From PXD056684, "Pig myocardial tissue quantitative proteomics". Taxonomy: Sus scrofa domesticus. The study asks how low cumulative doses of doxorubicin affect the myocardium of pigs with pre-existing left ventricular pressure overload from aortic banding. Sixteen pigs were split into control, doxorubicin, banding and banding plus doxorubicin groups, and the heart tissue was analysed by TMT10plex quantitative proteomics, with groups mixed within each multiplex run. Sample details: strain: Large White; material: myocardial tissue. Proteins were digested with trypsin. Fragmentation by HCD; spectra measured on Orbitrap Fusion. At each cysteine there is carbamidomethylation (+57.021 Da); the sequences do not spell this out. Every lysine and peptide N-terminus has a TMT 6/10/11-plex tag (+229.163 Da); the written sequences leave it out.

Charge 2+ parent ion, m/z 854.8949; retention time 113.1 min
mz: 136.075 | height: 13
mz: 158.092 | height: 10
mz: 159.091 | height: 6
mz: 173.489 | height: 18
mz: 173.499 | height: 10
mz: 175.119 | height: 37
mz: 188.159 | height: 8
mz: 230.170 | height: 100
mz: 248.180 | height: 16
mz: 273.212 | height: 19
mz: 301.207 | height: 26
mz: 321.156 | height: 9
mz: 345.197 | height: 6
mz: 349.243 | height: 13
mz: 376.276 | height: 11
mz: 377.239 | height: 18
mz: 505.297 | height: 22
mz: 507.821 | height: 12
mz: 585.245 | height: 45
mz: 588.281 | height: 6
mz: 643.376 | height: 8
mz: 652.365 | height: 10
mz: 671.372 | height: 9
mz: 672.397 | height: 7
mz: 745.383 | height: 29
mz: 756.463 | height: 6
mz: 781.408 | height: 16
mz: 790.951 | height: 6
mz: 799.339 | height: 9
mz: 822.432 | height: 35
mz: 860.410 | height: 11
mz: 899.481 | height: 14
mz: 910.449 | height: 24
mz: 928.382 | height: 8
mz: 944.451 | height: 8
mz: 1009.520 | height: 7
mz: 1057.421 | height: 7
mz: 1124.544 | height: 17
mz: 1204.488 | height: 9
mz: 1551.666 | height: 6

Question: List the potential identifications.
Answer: FQFEEVDCSYR, 0.99

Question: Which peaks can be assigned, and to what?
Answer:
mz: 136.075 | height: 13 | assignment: immonium Y
mz: 158.092 | height: 10 | assignment: y1-NH3
mz: 159.091 | height: 6 | assignment: ?
mz: 173.489 | height: 18 | assignment: ?
mz: 173.499 | height: 10 | assignment: ?
mz: 175.119 | height: 37 | assignment: y1
mz: 188.159 | height: 8 | assignment: ?
mz: 230.170 | height: 100 | assignment: cleaved tag
mz: 248.180 | height: 16 | assignment: ?
mz: 273.212 | height: 19 | assignment: ?
mz: 301.207 | height: 26 | assignment: ?
mz: 321.156 | height: 9 | assignment: y2-NH3
mz: 345.197 | height: 6 | assignment: ?
mz: 349.243 | height: 13 | assignment: a1
mz: 376.276 | height: 11 | assignment: ?
mz: 377.239 | height: 18 | assignment: b1
mz: 505.297 | height: 22 | assignment: b2
mz: 507.821 | height: 12 | assignment: ?
mz: 585.245 | height: 45 | assignment: y4
mz: 588.281 | height: 6 | assignment: ?
mz: 643.376 | height: 8 | assignment: ?
mz: 652.365 | height: 10 | assignment: b3
mz: 671.372 | height: 9 | assignment: ?
mz: 672.397 | height: 7 | assignment: ?
mz: 745.383 | height: 29 | assignment: ?
mz: 756.463 | height: 6 | assignment: ?
mz: 781.408 | height: 16 | assignment: b4
mz: 790.951 | height: 6 | assignment: ?
mz: 799.339 | height: 9 | assignment: y6
mz: 822.432 | height: 35 | assignment: ?
mz: 860.410 | height: 11 | assignment: ?
mz: 899.481 | height: 14 | assignment: ?
mz: 910.449 | height: 24 | assignment: b5
mz: 928.382 | height: 8 | assignment: y7
mz: 944.451 | height: 8 | assignment: ?
mz: 1009.520 | height: 7 | assignment: b6
mz: 1057.421 | height: 7 | assignment: y8
mz: 1124.544 | height: 17 | assignment: b7
mz: 1204.488 | height: 9 | assignment: y9
mz: 1551.666 | height: 6 | assignment: ?

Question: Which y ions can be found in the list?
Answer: y1, y4, y6, y7, y8 and y9.